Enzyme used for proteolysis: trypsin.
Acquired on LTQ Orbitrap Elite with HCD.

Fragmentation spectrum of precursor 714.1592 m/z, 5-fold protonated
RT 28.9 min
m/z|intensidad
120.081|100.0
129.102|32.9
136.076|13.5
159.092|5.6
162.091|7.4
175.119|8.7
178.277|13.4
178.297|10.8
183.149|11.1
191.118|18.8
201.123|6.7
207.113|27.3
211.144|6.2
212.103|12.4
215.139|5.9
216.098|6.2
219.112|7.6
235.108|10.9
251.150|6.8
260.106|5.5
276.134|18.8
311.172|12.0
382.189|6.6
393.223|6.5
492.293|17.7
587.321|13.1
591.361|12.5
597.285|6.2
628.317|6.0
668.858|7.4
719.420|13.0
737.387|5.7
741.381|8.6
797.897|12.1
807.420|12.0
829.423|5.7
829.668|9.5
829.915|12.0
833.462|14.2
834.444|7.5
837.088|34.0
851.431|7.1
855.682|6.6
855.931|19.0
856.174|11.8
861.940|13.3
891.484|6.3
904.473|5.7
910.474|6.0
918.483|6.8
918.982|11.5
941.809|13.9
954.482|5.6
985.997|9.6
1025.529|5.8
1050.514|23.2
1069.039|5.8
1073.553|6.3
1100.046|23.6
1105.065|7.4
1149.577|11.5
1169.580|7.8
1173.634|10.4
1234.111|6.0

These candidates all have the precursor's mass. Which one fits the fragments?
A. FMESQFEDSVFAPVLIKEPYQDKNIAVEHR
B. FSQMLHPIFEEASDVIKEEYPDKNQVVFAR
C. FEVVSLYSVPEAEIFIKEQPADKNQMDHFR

Which one? B, FSQMLHPIFEEASDVIKEEYPDKNQVVFAR.

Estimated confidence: very strong
Ions assigned:
ion	m/z
y1	175.12
y3	393.22
y4	492.29
y5	591.36
y6	719.42
y7	833.46
y10	1173.63
y10++	587.32
y11++	668.86
y13++	797.90
y14++	861.94
y15++	918.48
y17++	1025.53
y18++	1069.04
y24+++	941.81
b2	235.11
b8	954.48
a2	207.11
PI-CO internal	183.15
FA-CO internal	191.12
PI internal	211.14
SQ internal	216.10
FA internal	219.11
LH internal	251.15
QM internal	260.11
MLH internal	382.19
imm. F	120.08
imm. Y	136.08
y15++ iso1	918.98